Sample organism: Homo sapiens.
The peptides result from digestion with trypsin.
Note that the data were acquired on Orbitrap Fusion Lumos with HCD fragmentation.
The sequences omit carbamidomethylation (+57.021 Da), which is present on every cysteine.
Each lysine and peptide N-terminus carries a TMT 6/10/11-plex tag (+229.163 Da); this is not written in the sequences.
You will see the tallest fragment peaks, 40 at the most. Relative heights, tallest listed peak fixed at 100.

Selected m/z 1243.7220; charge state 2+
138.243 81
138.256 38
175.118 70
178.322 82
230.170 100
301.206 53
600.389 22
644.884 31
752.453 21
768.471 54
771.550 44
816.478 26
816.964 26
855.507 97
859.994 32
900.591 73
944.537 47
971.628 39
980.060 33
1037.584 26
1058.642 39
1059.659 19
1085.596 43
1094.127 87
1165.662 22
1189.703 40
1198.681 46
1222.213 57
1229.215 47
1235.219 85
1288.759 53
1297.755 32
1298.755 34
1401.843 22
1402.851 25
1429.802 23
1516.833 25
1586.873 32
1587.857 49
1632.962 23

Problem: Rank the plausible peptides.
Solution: ALKEASMVITESPAALQLR
ID confidence: 99%

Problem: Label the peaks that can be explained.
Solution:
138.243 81 ?
138.256 38 ?
175.118 70 y(1)
178.322 82 ?
230.170 100 cleaved tag
301.206 53 b(1)
600.389 22 y(5)
644.884 31 ?
752.453 21 ?
768.471 54 y(7)
771.550 44 b(3)
816.478 26 b(11) 2+
816.964 26 ?
855.507 97 y(8)
859.994 32 b(12) 2+
900.591 73 b(4)
944.537 47 ?
971.628 39 b(5)
980.060 33 ?
1037.584 26 ?
1058.642 39 ?
1059.659 19 ?
1085.596 43 y(10)
1094.127 87 ?
1165.662 22 ?
1189.703 40 b(7)
1198.681 46 y(11)
1222.213 57 ?
1229.215 47 ?
1235.219 85 precursor-NH3 2+
1288.759 53 b(8)
1297.755 32 y(12)
1298.755 34 y(12) iso1
1401.843 22 b(9)
1402.851 25 b(9) iso1
1429.802 23 ?
1516.833 25 ?
1586.873 32 y(15)
1587.857 49 ?
1632.962 23 ?

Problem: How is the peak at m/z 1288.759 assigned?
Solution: At m/z 1288.759: b(8), corresponding to the first 8 residues (ALKEASMV), charge 1+.

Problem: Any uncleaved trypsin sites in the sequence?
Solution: 1 missed, following K3.